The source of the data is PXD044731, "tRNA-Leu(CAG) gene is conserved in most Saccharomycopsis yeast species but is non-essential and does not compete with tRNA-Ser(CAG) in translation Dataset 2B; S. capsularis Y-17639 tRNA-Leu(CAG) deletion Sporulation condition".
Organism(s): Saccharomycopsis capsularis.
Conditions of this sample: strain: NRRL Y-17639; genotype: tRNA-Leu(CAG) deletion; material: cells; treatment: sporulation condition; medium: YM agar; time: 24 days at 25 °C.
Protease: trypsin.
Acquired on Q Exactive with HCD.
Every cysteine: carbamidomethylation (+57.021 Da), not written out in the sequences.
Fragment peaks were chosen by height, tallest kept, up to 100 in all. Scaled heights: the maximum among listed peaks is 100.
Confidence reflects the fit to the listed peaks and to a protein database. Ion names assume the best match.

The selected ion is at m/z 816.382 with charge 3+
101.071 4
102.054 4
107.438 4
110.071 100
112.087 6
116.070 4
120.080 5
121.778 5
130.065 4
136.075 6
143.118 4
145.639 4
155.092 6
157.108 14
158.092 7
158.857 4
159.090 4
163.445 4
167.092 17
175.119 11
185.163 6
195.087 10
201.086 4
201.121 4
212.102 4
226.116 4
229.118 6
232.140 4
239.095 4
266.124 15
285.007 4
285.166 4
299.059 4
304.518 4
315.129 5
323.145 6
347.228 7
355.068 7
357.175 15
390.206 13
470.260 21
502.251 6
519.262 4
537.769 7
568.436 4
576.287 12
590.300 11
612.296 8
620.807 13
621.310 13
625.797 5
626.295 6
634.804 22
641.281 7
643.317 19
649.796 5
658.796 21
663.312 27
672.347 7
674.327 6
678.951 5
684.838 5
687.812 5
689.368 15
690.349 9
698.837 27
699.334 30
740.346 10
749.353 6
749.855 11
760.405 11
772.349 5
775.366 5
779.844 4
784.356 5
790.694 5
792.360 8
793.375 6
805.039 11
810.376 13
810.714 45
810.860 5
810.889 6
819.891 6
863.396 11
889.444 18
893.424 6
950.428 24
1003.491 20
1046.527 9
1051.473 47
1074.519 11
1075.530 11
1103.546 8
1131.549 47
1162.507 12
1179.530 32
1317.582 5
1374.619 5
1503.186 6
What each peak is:
H immonium	110.071
b11	1131.549
y10	1051.473
precursor-NH3+++	810.714
y11	1179.530
b13++ isotope	699.334
y6	663.312
b13++	698.837
y9	950.428
b12++	634.804
y12++	658.796
b9	1003.491
b8	889.444
GH-CO internal	167.092
b6	689.368
HQ internal	266.124
y1-H2O	157.108
y4	390.206
precursor-H2O+++	810.376
y5	576.287
y11-NH3	1162.507
y8	863.396
b10 isotope	1075.530
b5	590.300
b10	1074.519
y1	175.119
b7	760.405
GH internal	195.087
b14-H2O++	740.346
a10	1046.527
a11	1103.546
y7	792.360
b10++	537.769
y1-NH3	158.092
b6-NH3	672.347
b16-NH3++	819.891
b12-NH3++	626.295
Y immonium	136.075
b9++	502.251
GHQ internal	323.145
R-NH3 immonium	112.087
b14++	749.353
b12-H2O++	625.797
y12-H2O++	649.796
b15-NH3++	784.356
AEN internal	315.129
AE internal	201.086
y2	232.140
E immonium	102.054
y15++	779.844
b4	519.262
W immonium	159.090
Q immonium	101.071
b2	285.166
Call: RQAYAVAENAGHQTSAESWGTGR (secure)
Mods: none | Theoretical neutral mass: 2446.1374 Da | Matched intensity: 73% | Bonds covered: 19 of 22 | Protein: L2 (DASC09_023710, A0AAV5QK44) | Order taken from the database: R1-Q2, A3-Y4, G20-T21